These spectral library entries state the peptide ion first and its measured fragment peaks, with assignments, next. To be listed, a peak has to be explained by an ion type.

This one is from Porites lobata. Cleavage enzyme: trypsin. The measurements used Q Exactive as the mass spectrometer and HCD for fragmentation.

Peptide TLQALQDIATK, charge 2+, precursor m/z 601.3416
ion 84.045: 21 <Q-NH3 immonium>
ion 84.081: 9 <K-NH3 immonium>
ion 86.097: 69 <L/I immonium>
ion 101.071: 50 <Q immonium>
ion 129.102: 16 <y1-H2O+>
ion 130.086: 9 <y1-NH3+>
ion 147.113: 20 <y1+>
ion 187.144: 100 <a2+>
ion 201.123: 13 <int. DI-CO>
ion 215.139: 31 <b2+>
ion 229.118: 8 <int. DI>
ion 242.150: 12 <int. LQ>
ion 248.160: 8 <y2+>
ion 319.197: 14 <y3+>
ion 343.198: 9 <b3+>
ion 432.282: 8 <y4+>
ion 485.272: 29 <y9-H2O++>
ion 547.308: 11 <y5+>
ion 675.367: 10 <y6+>
ion 788.451: 16 <y7+>
ion 859.488: 27 <y8+>
ion 970.521: 11 <y9-NH3+>
ion 987.546: 14 <y9+>
Reliability: 99%